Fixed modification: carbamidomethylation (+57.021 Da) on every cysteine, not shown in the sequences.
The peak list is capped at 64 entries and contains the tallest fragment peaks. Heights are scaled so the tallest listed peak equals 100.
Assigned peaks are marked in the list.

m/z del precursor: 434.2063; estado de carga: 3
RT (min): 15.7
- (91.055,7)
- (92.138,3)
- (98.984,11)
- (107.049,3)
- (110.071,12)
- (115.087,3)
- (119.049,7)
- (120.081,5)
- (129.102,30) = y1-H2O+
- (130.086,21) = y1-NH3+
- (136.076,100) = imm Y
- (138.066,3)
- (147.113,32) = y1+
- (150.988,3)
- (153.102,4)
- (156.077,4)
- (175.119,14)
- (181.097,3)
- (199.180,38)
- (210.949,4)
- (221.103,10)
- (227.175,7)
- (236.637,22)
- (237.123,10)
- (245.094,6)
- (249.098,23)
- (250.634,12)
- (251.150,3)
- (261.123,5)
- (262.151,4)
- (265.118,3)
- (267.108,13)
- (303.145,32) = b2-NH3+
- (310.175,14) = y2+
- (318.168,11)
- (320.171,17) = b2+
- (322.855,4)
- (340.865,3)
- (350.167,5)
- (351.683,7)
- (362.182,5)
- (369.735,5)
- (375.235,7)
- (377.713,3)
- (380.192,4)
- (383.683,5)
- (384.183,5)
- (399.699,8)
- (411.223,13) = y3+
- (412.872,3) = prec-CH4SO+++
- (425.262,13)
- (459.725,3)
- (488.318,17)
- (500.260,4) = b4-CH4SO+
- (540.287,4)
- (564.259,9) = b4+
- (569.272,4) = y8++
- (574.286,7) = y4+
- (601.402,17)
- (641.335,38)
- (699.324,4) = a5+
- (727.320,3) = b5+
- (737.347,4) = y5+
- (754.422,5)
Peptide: YRPM[Oxidation]YYTYK
Certainty: near certain, 99%
PTMs: oxidation on M4
Chemical formula: C62H85N13O16S
Mass error: +1.0 ppm
Matched intensity: 42%
Bonds covered: 7 of 8
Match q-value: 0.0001
Organism: Roseburia intestinalis
Probable second peptide in the scan: EHILLSR (2+), giving y1+ 175.119, y2+ 262.151, b2+ 267.108, y3+ 375.235, b3+ 380.192, y4+ 488.318, y5+ 601.402

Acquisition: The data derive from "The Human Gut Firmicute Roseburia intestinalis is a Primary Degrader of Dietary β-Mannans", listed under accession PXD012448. Taxon: Roseburia intestinalis L1-82. Conditions of this sample: strain: L1-82; genome: PRJNA30005; medium: YCFA with 0.5% glucose; time: mid-exponential phase. The proteins had been digested by trypsin. Recorded with HCD fragmentation (instrument: Q Exactive).